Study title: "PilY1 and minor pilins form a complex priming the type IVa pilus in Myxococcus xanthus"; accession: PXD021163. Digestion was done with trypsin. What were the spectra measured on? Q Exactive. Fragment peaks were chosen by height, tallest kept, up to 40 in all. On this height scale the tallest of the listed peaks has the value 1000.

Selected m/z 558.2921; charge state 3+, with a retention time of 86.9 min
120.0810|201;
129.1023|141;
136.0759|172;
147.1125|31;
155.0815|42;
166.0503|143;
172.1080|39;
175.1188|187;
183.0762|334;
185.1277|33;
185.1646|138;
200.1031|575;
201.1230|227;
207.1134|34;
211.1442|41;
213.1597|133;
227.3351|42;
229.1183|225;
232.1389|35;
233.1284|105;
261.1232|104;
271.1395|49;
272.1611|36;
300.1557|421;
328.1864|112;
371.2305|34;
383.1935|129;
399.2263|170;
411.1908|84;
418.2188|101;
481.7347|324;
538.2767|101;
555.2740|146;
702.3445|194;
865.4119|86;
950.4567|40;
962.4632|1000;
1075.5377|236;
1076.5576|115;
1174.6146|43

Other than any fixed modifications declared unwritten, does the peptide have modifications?
None to report.

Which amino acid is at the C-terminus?
R, arginine.

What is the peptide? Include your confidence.
AQADIVLPYFHWGR
How sure: very high
Not ruled out: none

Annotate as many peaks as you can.
175.1188  y1 +R
232.1389  y2 +G
418.2188  y3 +W
555.2740  y4 +H
702.3445  y5 +F
865.4119  y6 +Y
962.4632  y7 +P
481.7347  y7(2+)
1075.5377  y8 +L
538.2767  y8(2+)
1174.6146  y9 +V
200.1031  b2 +AQ
271.1395  b3 +A
183.0762  b2-17
172.1080  a2
185.1646  internal IV-28
201.1230  internal DI-28
211.1442  internal LP
213.1597  internal IV
229.1183  internal DI
233.1284  internal PY-28
261.1232  internal PY
300.1557  internal ADI
328.1864  internal DIV
399.2263  internal ADIV
120.0810  F immonium
136.0759  Y immonium